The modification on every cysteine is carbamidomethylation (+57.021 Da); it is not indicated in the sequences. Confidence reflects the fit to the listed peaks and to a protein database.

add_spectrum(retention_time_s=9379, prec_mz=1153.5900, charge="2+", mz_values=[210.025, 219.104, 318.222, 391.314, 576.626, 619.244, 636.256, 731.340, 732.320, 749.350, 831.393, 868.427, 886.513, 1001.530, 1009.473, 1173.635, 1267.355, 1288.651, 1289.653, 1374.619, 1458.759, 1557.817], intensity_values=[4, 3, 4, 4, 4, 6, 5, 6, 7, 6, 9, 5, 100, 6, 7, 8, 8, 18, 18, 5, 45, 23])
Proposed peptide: GANYTEIVGIDTADPSLGPIFR
P(correct): 90%
Mods: none; Theoretical neutral mass: 2305.1590 Da; Error: +2.8 ppm; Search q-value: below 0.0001; Protein: Tripeptidyl-peptidase 2 (tpp-2, Q09541); Residues: 666-687; Organism: Caenorhabditis elegans; Measured neutral mass: 2305.165 Da; Residues whose order the peaks leave open: G1-E6, G9-I10, T12-A13, P15-R22
Explained peaks:
  886.513 y8
  1458.759 y14
  1557.817 y15
  1289.653 y12 M+1
  1288.651 y12
  831.393 b8-NH3
  1173.635 y11
  732.320 b7-NH3
  731.340 b7-H2O
  619.244 b6-NH3
  1001.530 y9
  749.350 b7
  636.256 b6

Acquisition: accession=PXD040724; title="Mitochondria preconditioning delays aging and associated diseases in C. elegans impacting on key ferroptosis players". The origin of the sample is Caenorhabditis elegans. The sample: material: whole worms; extract: tryptic digest of worm lysate. Enzyme used for proteolysis: trypsin. These spectra were measured on Q Exactive.